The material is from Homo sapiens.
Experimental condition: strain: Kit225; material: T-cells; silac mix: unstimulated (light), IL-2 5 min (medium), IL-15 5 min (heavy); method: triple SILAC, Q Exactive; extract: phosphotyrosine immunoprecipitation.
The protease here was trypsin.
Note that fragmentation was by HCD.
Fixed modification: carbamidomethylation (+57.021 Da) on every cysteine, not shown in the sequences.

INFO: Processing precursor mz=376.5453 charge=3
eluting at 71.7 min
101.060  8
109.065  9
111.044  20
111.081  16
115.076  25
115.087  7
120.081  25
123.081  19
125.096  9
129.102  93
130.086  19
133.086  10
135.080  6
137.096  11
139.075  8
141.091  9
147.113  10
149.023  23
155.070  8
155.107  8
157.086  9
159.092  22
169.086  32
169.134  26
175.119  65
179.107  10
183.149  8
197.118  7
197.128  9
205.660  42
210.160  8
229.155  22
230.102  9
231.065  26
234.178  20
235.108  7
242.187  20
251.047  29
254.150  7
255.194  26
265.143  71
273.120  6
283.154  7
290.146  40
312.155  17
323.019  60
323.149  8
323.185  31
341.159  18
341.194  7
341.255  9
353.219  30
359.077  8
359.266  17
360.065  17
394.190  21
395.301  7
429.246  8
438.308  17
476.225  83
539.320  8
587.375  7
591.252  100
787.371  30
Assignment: IKVPVDWN[Deamidated]R [very high]
Modified residues: deamidation on N8 | Calculated mass: 1126.6135 Da | Matched intensity: 32% | Backbone bonds with an ion: 7 of 8 | Protein: Plastin-2 (LCP1, P13796) | Position in protein: 433-441 | Species: Homo sapiens
Matched peaks:
- 591.252: y4
- 476.225: y3
- 175.119: y1
- 290.146: y2
- 787.371: y6
- 159.092: imm W
- 394.190: y6(2+)
- 242.187: b2
- 312.155: int. PVD
- 438.308: b4
- 341.255: b3
- 230.102: y3-NH3(2+)
- 273.120: y2-NH3